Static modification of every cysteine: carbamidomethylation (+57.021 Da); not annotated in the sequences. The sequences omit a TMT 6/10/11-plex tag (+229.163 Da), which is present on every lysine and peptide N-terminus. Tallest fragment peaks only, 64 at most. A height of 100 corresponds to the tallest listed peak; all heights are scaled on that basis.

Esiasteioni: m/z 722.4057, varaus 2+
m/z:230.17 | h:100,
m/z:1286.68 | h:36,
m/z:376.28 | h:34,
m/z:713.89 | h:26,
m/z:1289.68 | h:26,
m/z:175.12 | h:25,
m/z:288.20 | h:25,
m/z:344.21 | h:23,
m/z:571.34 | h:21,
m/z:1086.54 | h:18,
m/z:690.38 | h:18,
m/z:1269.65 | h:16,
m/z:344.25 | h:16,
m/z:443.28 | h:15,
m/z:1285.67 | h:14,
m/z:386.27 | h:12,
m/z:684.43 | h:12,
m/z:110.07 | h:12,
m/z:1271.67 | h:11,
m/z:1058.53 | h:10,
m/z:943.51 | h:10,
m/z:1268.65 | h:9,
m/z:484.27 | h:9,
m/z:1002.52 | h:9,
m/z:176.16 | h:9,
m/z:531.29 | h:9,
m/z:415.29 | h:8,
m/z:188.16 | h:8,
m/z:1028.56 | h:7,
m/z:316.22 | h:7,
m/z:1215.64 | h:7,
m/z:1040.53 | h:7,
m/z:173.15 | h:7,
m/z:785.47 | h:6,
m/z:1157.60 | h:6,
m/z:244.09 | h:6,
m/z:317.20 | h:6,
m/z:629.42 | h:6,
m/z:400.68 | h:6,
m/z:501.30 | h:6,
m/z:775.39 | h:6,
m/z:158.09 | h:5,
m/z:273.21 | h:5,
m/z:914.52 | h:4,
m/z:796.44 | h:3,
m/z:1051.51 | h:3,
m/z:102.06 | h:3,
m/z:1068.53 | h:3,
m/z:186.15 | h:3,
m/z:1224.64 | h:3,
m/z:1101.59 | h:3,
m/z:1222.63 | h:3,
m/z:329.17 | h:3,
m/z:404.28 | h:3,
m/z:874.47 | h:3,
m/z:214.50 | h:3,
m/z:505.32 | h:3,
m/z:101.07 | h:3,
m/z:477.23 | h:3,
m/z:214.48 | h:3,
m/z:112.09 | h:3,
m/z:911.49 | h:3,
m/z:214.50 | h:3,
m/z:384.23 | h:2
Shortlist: {"RDFGSFEK": "confident, 99%"}
Calculated mass: 1442.7924 Da | Share of listed intensity explained: 34% | Bonds covered: 5 of 7 | Organism: Mus musculus
Ions assigned: [(230.17, "intact tag"), (376.28, "y1"), (713.89, "precursor-NH3++"), (386.27, "b1"), (1058.53, "y7"), (943.51, "y6"), (484.27, "b2-NH3"), (1040.53, "y7-H2O"), (501.30, "b2"), (775.39, "b5-NH3"), (796.44, "y5"), (1051.51, "b7-NH3"), (102.06, "imm(E)"), (1068.53, "b7"), (505.32, "y2"), (112.09, "imm(R-NH3)")]

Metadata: Sampled organism(s): Mus musculus. Experimental condition: material: skeletal muscle. Proteins were proteolysed with trypsin. Instrument | Q Exactive HF.